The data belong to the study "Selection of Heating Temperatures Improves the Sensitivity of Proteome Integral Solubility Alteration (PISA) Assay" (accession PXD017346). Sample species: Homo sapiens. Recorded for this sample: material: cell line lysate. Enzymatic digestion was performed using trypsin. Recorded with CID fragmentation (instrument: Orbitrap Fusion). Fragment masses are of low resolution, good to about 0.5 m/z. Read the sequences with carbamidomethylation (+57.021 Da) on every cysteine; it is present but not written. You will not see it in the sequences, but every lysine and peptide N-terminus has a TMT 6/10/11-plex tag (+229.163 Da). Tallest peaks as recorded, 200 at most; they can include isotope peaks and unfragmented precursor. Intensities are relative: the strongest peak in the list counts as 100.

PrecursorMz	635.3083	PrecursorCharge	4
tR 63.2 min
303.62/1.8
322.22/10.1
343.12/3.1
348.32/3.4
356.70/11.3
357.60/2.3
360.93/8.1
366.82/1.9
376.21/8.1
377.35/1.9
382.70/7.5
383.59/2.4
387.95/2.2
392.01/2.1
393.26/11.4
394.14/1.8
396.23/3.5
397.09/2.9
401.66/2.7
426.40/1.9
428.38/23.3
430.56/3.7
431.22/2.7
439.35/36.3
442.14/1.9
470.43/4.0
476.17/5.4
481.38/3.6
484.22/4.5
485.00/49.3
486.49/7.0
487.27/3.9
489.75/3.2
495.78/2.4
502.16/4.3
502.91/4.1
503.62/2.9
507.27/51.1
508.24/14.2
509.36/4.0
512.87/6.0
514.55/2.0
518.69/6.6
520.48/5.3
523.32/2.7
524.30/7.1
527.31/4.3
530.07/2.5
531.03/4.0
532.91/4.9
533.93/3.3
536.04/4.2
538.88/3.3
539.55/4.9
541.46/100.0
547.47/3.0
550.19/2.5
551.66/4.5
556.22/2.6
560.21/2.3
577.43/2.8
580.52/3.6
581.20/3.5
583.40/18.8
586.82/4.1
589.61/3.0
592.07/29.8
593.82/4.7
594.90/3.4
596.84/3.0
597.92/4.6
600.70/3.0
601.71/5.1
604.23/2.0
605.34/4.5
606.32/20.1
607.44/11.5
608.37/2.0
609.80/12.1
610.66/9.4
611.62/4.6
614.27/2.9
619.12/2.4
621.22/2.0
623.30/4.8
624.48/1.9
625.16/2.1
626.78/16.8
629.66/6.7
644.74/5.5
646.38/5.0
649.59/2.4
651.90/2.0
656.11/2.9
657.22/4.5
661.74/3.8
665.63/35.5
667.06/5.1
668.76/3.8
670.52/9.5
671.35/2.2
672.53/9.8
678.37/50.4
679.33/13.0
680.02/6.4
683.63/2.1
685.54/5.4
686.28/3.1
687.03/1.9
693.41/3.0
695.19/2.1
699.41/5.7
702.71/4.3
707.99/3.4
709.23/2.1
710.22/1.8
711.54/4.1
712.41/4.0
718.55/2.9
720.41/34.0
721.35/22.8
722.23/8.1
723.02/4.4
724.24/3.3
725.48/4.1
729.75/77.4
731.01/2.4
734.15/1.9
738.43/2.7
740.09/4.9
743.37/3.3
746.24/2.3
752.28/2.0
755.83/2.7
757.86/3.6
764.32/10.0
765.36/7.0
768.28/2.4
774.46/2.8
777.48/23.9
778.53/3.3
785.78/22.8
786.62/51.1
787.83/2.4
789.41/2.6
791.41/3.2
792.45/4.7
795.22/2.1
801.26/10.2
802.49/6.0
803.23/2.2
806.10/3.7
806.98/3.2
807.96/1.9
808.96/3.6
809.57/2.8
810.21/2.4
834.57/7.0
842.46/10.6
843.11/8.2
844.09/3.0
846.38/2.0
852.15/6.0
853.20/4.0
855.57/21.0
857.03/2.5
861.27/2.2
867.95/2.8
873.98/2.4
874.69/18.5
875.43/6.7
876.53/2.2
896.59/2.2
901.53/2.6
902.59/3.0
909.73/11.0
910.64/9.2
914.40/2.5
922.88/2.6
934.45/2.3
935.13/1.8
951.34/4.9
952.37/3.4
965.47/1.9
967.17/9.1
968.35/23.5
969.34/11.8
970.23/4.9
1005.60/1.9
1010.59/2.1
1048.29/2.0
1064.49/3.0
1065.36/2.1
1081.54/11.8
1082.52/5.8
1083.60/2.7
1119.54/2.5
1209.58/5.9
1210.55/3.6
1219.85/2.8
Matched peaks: 322.22 is y2; 360.93 is y6++; 376.21 is y3-NH3; 377.35 is y3-NH3 isotope; 393.26 is y3 or b1; 428.38 is b5++; 485.00 is b6++; 507.27 is y4; 508.24 is y4 isotope; 541.46 is b7++; 592.07 is y10++; 606.32 is y5; 665.63 is y11++; 720.41 is y6; 729.75 is y12++; 785.78 is y13++; 791.41 is y7; 801.26 is b11++; 842.46 is y14++; 874.69 is b12++; 967.17 is b14++; 968.35 is b6; 969.34 is b6 isotope; 1081.54 is b7; 1082.52 is b7 isotope; 1209.58 is b8; 1210.55 is b8 isotope
Best hit: YGMNCLIQFEDFANVNAFR
Confidence in the match: 99%
Modifications: only the fixed ones
Formula: C111[13C]4H169N28[15N]O32S2
Precursor error: +0.3 ppm
Matched intensity: 41%
Backbone bonds with an ion: 11 of 18
Species: Homo sapiens
Observed mass: 2537.204 Da
Stretches of unproven order: Y1-C5, E10-D11, N16-A17, F18-R19